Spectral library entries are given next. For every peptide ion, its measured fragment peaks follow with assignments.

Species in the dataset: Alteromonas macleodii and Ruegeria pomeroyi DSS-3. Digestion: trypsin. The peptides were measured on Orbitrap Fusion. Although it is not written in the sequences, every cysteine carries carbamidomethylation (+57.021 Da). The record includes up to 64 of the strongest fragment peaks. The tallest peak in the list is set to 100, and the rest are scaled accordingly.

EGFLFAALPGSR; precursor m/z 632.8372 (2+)
671.382[100] y7 | 818.451[100] y8 | 992.530[74] | 416.225[64] y4
600.346[54] y6 | 334.139[47] b3 | 921.492[43] | 850.455[40]
399.198[33] y4-NH3 | 187.071[33] b2 | 931.534[27] y9 | 529.309[27] y5
680.350[25] | 274.122[25] | 175.119[17] y1 | 254.150[15]
345.158[13] | 233.165[13] internal-FL-CO | 288.134[13] | 429.213[13] b4-H2O
401.218[12] y8-NH3 2+ | 183.113[11] | 494.272[11] | 316.129[11] b3-H2O
246.127[10] | 257.095[9] | 261.159[9] internal-FL | 793.434[8]
169.061[8] b2-H2O | 1152.560[8] | 303.111[8] | 157.133[8]
204.080[8] | 232.075[7] | 290.150[7] internal-FAA | 219.113[7] internal-FA
436.186[6] | 289.116[6] | 356.193[6] | 576.279[6] b5-H2O
318.181[6] internal-GFL | 419.230[5] a4 | 306.144[5] a3 | 159.092[4]
393.224[4] | 217.136[4] | 205.097[4] internal-GF | 447.223[4] b4
512.284[4] y5-NH3 | 159.076[4] a2 | 158.092[4] y1-NH3 | 305.161[4]
302.149[3] y3-NH3 | 259.140[3] | 647.318[3] b6-H2O | 191.117[3] internal-FA-CO
322.186[3] | 242.113[3] internal-PGS | 473.223[3] | 245.126[3] y2-NH3
332.197[3] internal-LFA | 319.174[3] y3 | 403.240[3] | 566.297[3]
ID confidence: 0.99

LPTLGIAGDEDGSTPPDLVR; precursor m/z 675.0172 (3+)
696.403[100] y6 | 348.705[56] y6 2+ | 599.350[46] y5 | 387.271[20] y3
731.367[16] | 175.119[14] y1 | 595.383[14] b6 | 197.128[12] internal-TL-H2O
650.808[12] y12 2+ | 797.450[12] y7 | 482.299[11] b5 | 838.466[11] b9
312.191[10] b3 | 666.418[9] b7 | 567.388[9] a6 | 171.113[8] internal-LG
660.330[8] | 502.300[8] y4 | 848.461[8] | 294.181[8] b3-H2O
1208.579[8] b13-H2O | 245.076[8] internal-DE | 545.303[7] | 300.179[7] y5 2+
369.213[7] internal-PTLG | 488.162[7] | 1300.610[7] y12 | 367.233[6]
446.235[6] | 199.108[6] internal-PT | 553.335[6] internal-PTLGIA | 454.302[6] a5
211.144[6] b2 | 967.509[6] b10 | 296.196[6] | 171.076[5]
300.154[5] | 679.379[5] y6-NH3 | 169.133[5] | 246.156[5]
884.482[5] y8 | 181.097[5] internal-PT-H2O | 424.734[5] | 244.093[5] internal-AGD
173.056[5] internal-GD | 464.288[5] b5-H2O | 941.504[4] y9 | 242.077[4]
944.481[4] | 183.149[4] a2 | 385.244[4] internal-TLGI | 225.123[4]
357.140[4] | 397.283[4] | 905.482[4] | 1082.538[4] b11
302.098[4] internal-GDE | 417.124[4] internal-GDED | 254.150[4] | 425.227[4]
155.081[3] | 215.139[3] internal-TL | 577.372[3] b6-H2O | 310.139[3] internal-PPD
ID confidence: 0.99

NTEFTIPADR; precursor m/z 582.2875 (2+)
458.235[100] y4 | 819.435[68] y7 | 672.367[54] y6 | 216.098[52] b2
175.119[47] y1 | 244.075[39] | 948.478[38] y8 | 188.103[25] a2
571.320[25] y5 | 441.209[24] y4-NH3 | 699.359[23] | 327.130[20] b3-H2O
198.087[17] b2-H2O | 660.330[16] | 171.076[15] | 199.071[15] b2-NH3
807.399[12] | 790.419[12] | 345.140[11] b3 | 249.123[11] internal-FT
603.308[10] | 511.287[9] | 930.467[9] y8-H2O | 357.159[8]
181.061[8] | 967.485[8] | 360.155[8] | 171.149[7]
524.246[7] | 299.135[7] | 834.410[7] | 608.325[7]
398.204[6] | 215.048[6] | 231.097[6] internal-TE | 444.241[5]
301.151[5] | 203.102[5] internal-TE-CO | 1059.508[5] | 328.115[5] b3-NH3
442.277[5] | 284.124[5] internal-PAD | 231.113[5] internal-FT-H2O | 239.114[5]
255.145[5] | 682.350[5] | 920.484[5] | 887.471[5]
273.119[4] y2-NH3 | 212.103[4] | 300.119[4] | 268.092[4]
342.144[4] | 169.097[4] internal-PA | 733.397[4] | 301.115[4]
216.080[4] | 801.427[4] y7-H2O | 158.092[4] y1-NH3 | 213.087[4] internal-TE-H2O
183.149[3] | 237.134[3] | 456.257[3] | 283.140[3]
ID confidence: 0.99